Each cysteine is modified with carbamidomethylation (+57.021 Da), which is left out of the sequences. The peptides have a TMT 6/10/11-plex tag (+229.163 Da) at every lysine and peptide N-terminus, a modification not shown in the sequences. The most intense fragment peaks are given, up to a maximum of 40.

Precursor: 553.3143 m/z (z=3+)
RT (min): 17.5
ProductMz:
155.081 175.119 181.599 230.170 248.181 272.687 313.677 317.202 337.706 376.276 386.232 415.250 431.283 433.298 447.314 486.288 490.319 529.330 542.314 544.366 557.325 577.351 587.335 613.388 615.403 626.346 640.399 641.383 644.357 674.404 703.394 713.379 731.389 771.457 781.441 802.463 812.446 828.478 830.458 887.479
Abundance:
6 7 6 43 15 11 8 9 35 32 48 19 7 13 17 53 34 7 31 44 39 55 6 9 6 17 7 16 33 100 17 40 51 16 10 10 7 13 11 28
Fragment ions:
y_1 +K: 376.276
y_2 +G: 433.298
y_3 +G: 490.319
y_4 +S: 577.351
y_5 +P: 674.404
y_5(2+): 337.706
y_6 +P: 771.457
y_6(2+): 386.232
y_7 +G: 828.478
b_3 +GGA: 415.250
b_4 +A: 486.288
b_5 +A: 557.325
b_6 +S: 644.357
b_7 +S: 731.389
b_8 +V: 830.458
b_9 +G: 887.479
b_6-H2O: 626.346
b_7-H2O: 713.379
b_8-H2O: 812.446
a_5: 529.330
a_7: 703.394
a_8: 802.463
GP internal: 155.081
whole tag: 230.170
Putative IDs:
1. GGAAASSVGPPSGGK (confidence 99%)
PTMs: only the fixed ones
Mass error: +0.6 ppm
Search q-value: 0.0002
Protein match: Atrophin-1 (Atn1, P54258)
Residues: 238-252
Organism: Rattus norvegicus
Order taken from the database: G1-A3

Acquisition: The sample analysed here came from Rattus norvegicus. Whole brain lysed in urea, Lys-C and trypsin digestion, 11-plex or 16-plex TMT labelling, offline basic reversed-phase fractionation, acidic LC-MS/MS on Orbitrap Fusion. The sample: material: whole brain. The protease used was trypsin. MS/MS on Orbitrap Fusion, fragmentation by HCD.